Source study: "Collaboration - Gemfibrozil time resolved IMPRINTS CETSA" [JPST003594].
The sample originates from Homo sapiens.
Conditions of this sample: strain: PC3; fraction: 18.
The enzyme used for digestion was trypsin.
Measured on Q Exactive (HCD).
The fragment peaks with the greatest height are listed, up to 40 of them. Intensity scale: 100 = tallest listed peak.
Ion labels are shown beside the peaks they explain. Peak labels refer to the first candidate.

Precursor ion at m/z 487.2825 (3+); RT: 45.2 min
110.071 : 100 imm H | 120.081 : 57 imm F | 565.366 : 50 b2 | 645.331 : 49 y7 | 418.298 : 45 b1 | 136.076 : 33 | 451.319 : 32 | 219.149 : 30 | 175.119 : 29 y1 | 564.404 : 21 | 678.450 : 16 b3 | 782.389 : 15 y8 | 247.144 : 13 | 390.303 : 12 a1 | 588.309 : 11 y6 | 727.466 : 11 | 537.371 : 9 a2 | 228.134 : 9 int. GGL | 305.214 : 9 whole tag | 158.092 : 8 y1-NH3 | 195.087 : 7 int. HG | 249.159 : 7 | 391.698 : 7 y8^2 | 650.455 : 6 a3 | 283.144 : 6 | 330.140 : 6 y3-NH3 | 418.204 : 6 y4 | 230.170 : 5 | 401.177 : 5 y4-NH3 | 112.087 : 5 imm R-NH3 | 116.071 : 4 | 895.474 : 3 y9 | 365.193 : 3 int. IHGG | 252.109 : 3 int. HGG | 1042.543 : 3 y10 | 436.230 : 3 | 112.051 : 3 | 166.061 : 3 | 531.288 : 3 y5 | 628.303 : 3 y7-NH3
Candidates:
#1 (+304.21)-LFIHGGLAGDR, high
Mods: a TMTpro tag on the N-terminus
Calculated mass: 1458.8268 Da
Bonds covered: 8 of 10
Protein match: Rab9 effector protein with kelch motifs (RABEPK, Q7Z6M1)
Neutral mass: 1458.826 Da
Order not fixed by the main ion series: A8-D10